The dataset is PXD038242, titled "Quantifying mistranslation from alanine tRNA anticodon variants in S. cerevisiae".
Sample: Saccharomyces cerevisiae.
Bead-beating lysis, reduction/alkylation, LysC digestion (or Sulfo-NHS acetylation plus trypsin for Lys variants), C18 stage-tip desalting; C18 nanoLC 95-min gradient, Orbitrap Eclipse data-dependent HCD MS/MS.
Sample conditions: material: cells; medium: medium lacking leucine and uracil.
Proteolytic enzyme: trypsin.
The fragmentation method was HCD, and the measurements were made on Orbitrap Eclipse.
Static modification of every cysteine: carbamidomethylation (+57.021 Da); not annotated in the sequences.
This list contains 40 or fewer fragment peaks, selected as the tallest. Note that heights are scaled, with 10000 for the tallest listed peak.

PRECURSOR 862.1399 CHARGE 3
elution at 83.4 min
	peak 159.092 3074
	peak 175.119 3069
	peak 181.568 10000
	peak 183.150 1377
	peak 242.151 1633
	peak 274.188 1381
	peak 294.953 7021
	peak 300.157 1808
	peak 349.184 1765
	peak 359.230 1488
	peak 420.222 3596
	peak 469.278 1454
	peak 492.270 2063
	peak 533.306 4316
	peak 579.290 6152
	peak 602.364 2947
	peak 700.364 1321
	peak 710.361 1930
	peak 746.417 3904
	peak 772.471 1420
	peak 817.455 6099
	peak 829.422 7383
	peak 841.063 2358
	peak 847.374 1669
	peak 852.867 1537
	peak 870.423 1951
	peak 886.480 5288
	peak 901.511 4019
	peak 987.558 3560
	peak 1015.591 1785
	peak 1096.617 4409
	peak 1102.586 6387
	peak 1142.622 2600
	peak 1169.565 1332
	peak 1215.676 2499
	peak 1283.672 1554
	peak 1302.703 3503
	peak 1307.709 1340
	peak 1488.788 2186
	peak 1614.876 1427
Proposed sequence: ALQHEPPLPIWSLDK[Acetyl]ANVLASSR [very strong, 99%]
Error: +6.6 ppm
Bonds covered: 14 of 22
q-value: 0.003
Protein's organism: Saccharomyces cerevisiae
Termini: one end was not made by the enzyme
Residues the ladder does not order: A1-E5, P6-L8, N17-V18
What each peak is: 159.092 -> imm. W, 175.119 -> y1, 242.151 -> internal LQ, 349.184 -> y3, 420.222 -> y4, 492.270 -> b9²⁺, 533.306 -> y5, 579.290 -> b5, 746.417 -> y7, 817.455 -> y8, 886.480 -> b8, 987.558 -> y9, 1096.617 -> b10, 1102.586 -> y10, 1215.676 -> y11, 1302.703 -> y12, 1488.788 -> y13